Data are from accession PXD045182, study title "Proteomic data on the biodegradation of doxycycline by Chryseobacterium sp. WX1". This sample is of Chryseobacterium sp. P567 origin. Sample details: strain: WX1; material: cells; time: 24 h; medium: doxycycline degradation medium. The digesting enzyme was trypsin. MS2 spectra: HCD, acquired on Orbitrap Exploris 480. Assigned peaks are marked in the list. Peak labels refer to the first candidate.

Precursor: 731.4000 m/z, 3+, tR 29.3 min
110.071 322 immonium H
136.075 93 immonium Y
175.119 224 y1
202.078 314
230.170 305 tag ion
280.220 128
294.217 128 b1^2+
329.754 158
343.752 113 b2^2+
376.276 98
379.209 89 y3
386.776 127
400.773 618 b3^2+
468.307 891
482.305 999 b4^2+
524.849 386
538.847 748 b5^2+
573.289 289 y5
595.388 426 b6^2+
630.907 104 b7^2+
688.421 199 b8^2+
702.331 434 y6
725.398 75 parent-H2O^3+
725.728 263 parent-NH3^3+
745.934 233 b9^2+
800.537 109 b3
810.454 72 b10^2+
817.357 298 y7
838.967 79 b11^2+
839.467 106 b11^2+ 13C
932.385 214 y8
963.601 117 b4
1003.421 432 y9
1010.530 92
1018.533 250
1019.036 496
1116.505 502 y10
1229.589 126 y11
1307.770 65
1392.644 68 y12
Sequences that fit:
1. [TMT6plex]-K[TMT6plex]VNYILADDEGHGFR	secure, 99%
PTMs: a TMT 6/10/11-plex tag on the N-terminus and a TMT 6/10/11-plex tag on K1
Molecular formula: C93[13C]8H156N24[15N]2O28
Theoretical neutral mass: 2191.1791 Da
Precursor error: -0.4 ppm
Neutral mass: 2191.178 Da